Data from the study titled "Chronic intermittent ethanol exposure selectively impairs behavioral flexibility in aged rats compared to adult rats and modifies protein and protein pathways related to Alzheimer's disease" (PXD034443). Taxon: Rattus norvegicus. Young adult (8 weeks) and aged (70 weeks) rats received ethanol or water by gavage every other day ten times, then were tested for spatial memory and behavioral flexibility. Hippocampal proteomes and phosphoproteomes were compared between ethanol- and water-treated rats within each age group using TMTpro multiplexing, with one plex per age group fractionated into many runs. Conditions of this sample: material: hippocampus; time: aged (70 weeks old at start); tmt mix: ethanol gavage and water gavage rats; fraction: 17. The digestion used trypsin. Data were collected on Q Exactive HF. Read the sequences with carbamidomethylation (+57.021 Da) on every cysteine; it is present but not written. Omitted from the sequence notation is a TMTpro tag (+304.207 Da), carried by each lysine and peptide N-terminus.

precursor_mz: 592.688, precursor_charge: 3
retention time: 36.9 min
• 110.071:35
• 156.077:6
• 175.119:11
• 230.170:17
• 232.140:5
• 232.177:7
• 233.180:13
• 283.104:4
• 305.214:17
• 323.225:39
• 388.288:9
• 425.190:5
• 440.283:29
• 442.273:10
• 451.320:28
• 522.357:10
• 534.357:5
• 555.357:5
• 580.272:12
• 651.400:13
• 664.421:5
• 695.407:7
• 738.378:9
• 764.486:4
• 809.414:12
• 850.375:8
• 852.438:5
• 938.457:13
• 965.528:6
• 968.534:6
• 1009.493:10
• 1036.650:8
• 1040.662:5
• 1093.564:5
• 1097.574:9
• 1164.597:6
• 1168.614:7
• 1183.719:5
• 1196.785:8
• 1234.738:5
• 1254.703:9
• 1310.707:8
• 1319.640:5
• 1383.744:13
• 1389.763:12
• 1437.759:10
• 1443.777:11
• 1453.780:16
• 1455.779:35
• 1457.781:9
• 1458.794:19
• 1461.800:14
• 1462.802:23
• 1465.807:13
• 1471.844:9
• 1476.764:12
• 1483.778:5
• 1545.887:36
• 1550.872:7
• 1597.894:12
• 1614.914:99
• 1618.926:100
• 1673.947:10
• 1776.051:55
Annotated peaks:
| m/z | ion |
|---|---|
| 451.320 | y1 +K |
| 522.357 | y2 +A |
| 651.400 | y3 +E |
| 764.486 | y4 +I |
| 1196.785 | y5 +K |
| 580.272 | b2 +CD |
| 1254.703 | b5 +KIE |
| 1776.051 | precursor |
| 305.214 | tag ion |
Top hit: CDKIEAK
Chance of being right: 90%
Close rivals: -
Modifications: only the fixed ones; Formula: C59[13C]21H137N13[15N]6O22S; Explained intensity: 16%; Bonds covered: 5 of 6; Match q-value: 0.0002; Observed mass: 1775.042 Da; Stretches of unproven order: C1-D2